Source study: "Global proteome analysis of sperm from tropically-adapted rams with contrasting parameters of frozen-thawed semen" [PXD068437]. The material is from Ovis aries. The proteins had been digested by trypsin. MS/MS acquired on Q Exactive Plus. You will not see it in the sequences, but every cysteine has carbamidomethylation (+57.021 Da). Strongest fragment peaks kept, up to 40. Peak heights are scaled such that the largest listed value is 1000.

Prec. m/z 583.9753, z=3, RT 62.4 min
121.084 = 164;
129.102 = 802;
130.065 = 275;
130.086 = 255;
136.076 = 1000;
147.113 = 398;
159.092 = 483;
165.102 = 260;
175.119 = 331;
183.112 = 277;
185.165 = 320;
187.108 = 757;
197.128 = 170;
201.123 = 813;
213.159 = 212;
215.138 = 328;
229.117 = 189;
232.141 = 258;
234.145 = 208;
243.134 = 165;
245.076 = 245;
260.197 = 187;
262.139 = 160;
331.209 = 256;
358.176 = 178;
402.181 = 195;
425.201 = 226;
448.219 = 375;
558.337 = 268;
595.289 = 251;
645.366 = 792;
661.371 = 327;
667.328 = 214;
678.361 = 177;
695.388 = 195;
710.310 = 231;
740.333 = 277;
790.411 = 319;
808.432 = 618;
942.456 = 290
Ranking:
1. EIFKAEELECLQLK (90%)
Modified residues: only the fixed ones | Elemental formula: C78H128N18O25S | Explained intensity: 21% | Bond coverage: 5 of 13 | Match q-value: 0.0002
Fragment assignments:
| m/z | ion |
|---|---|
| 147.113 | y_1 |
| 260.197 | y_2 |
| 661.371 | y_5 |
| 790.411 | y_6 |
| 243.134 | b_2 |
| 129.102 | y_1-18 |
| 130.086 | y_1-17 |
| 215.138 | a_2 |